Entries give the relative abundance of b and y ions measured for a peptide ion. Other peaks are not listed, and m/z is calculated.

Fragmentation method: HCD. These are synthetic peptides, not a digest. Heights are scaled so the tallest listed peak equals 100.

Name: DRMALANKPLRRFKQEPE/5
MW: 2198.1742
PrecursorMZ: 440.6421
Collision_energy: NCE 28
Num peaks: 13
148.060 38 y1
245.113 15 y2
272.135 24 b2
403.176 17 b3
474.213 58 b4
476.609 3 y11^3
514.623 26 y12^3
538.302 100 y13^3
575.997 32 y14^3
587.297 12 b5
599.676 14 y15^3
650.362 7 y10^2
806.950 4 y13^2

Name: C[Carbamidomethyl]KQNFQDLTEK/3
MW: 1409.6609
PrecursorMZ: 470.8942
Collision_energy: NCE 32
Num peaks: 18
147.113 38 y1
266.121 6 b4^2
276.155 30 y2
289.133 22 b2
339.655 22 b5^2
377.203 67 y3
403.684 1 b6^2
417.191 30 b3
440.724 3 y7^2
461.198 4 b7^2
490.287 39 y4
531.234 52 b4
605.314 100 y5
625.822 2 y10^2
678.303 15 b5
733.373 34 y6
880.441 5 y7
921.388 3 b7

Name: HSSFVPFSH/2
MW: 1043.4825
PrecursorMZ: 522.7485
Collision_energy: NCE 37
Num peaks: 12
156.077 100 y1
225.098 54 b2
243.109 44 y2
312.130 4 b3
390.177 6 y3
459.199 13 b4
487.230 45 y4
558.267 24 b5
586.298 3 y5
802.388 1 b7
889.420 1 b8
907.431 1 y8

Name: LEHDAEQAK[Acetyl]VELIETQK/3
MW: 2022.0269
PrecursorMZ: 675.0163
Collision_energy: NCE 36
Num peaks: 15
147.113 55 y1
243.134 30 b2
275.171 15 y2
376.219 56 y3
495.220 38 b4
505.262 63 y4
566.257 41 b5
618.346 57 y5
695.299 59 b6
731.430 40 y6
823.358 68 b7
860.472 77 y7
894.395 100 b8
959.541 48 y8
1064.501 36 b9

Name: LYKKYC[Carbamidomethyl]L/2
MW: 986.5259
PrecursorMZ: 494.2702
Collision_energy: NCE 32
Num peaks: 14
132.102 7 y1
277.155 10 b2
292.133 19 y2
356.197 5 y5^2
405.250 2 b3
428.723 4 b6^2
437.728 61 y6^2
455.196 12 y3
533.345 3 b4
583.291 45 y4
696.408 5 b5
711.386 100 y5
856.439 5 b6
874.449 49 y6

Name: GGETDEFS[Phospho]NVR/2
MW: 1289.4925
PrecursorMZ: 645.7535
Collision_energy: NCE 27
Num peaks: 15
115.050 35 b2
175.119 45 y1
244.093 55 b3
274.187 17 y2
345.140 41 b4
388.230 15 y3
460.167 21 b5
524.211 20 y8^2
555.229 57 y4
588.732 8 y9^2
589.210 18 b6
702.297 40 y5
831.340 30 y6
946.367 100 y7
1047.414 76 y8

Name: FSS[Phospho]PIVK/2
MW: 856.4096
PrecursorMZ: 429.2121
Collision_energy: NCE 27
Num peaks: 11
147.113 49 y1
228.663 4 y4^2
235.108 24 b2
246.181 28 y2
355.678 5 y6^2
359.265 7 y3
402.106 13 b3
456.318 71 y4
612.243 8 b5
623.316 35 y5
710.348 100 y6